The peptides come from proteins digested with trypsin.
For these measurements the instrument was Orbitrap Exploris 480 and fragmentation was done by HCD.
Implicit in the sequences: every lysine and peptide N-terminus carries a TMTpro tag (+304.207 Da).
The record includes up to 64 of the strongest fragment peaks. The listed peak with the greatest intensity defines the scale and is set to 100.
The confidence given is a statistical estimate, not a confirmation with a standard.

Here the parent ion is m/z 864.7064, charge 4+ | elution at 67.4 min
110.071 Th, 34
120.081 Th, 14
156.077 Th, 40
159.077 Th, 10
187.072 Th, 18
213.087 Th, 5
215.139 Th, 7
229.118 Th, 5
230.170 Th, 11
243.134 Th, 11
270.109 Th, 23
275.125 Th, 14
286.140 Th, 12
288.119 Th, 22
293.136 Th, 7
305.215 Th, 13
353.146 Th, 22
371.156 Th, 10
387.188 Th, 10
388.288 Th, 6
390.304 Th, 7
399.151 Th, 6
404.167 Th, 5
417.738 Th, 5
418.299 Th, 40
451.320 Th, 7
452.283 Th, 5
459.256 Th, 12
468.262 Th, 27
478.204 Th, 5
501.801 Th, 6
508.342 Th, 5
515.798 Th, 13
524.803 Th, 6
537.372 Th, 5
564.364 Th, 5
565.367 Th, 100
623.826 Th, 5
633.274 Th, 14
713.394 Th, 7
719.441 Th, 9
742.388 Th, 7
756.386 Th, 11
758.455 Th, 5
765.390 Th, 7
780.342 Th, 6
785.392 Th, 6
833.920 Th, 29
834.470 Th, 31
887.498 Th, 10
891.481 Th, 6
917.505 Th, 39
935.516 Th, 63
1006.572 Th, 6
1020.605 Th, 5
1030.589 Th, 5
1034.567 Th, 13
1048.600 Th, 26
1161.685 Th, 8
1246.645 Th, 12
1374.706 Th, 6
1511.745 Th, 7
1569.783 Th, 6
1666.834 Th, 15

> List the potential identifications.
IFPGDTILETGEVIPPMKEFPDQHH
Estimated probability: 99%
Other candidates: none

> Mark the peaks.
110.071 = imm H | 120.081 = imm F | 156.077 = y1 | 159.077 = internal TG | 187.072 = internal GE | 213.087 = internal PD | 215.139 = internal TI | 229.118 = internal EV | 243.134 = internal LE | 270.109 = internal PGD | 275.125 = y2-H2O | 286.140 = internal GEV | 288.119 = internal ETG | 293.136 = y2 | 305.215 = cleaved tag | 371.156 = internal PGDT | 387.188 = internal GDTI | 390.304 = a1 | 404.167 = y3-NH3 | 418.299 = b1 | 478.204 = internal PDQH | 537.372 = a2 | 565.367 = b2 | 633.274 = y5 | 719.441 = b4 | 758.455 = internal PPMK | 780.342 = y6 | 785.392 = y10^2 | 833.920 = y11^2 | 834.470 = b5 | 887.498 = internal PPMKE | 917.505 = b6-H2O | 935.516 = b6 | 1020.605 = a7 | 1030.589 = b7-H2O | 1034.567 = internal PPMKEF | 1048.600 = b7 | 1161.685 = b8 | 1569.783 = y10 | 1666.834 = y11

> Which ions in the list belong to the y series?
y1, y2, y5, y6, y10 and y11.

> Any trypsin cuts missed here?
The number of missed sites is 1: after K18.

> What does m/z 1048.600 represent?
m/z 1048.600: b7, the first 7 residues (IFPGDTI), charge 1+.